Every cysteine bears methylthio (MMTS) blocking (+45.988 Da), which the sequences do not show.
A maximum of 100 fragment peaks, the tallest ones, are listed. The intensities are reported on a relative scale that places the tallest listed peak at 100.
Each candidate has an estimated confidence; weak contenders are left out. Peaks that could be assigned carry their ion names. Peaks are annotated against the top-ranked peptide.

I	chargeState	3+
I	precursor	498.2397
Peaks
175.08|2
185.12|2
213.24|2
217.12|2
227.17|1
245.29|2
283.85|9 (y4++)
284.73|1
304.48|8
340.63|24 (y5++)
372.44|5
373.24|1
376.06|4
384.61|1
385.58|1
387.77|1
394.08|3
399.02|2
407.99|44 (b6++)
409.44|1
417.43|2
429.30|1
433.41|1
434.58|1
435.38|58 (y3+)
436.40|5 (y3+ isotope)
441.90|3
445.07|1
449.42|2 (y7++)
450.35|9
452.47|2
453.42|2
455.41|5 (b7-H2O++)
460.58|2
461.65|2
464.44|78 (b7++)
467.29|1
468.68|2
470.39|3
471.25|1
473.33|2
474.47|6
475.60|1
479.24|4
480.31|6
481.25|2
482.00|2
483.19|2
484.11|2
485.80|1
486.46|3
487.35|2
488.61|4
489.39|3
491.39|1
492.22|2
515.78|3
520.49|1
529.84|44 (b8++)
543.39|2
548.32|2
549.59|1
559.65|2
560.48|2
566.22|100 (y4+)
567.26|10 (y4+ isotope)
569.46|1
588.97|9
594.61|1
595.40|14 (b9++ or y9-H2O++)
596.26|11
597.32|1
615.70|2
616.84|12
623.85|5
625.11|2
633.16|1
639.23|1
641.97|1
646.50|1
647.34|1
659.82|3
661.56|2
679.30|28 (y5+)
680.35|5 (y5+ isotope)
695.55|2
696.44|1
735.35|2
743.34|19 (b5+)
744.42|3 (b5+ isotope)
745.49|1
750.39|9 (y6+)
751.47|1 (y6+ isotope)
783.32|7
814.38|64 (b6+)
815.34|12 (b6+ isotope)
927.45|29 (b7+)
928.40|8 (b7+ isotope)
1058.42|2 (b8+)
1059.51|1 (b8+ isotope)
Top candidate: REFYFAIMMER, 0.99
Modified residues: none | Monoisotopic mass: 1491.7003 Da | Share of listed intensity explained: 74% | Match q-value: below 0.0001 | From protein: Succinate--CoA ligase [ADP-forming] subunit beta, mitochondrial (BEMITA_LOCUS5325, A0A9P0A829) | Location: 153-163 | Species: Bemisia tabaci

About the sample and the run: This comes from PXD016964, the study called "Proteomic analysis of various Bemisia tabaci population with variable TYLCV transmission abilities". The sample was taken from Bemisia tabaci. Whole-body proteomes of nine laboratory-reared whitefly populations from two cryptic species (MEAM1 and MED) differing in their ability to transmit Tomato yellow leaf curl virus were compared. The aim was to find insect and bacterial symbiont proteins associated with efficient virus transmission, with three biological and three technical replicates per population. Adults ground in liquid nitrogen, TCA-acetone precipitation, urea solubilisation, DTT reduction, MMTS blocking, trypsin digestion, SPE desalting; nanoLC C18 on LTQ Orbitrap Velos, top-10 DDA, triplicate injections with blanks. Experimental condition: material: whole adult insects; medium: cotton seedlings. Enzyme used for proteolysis: trypsin. Instrument | LTQ Orbitrap Velos. Fragment masses are of low resolution, good to about 0.5 m/z.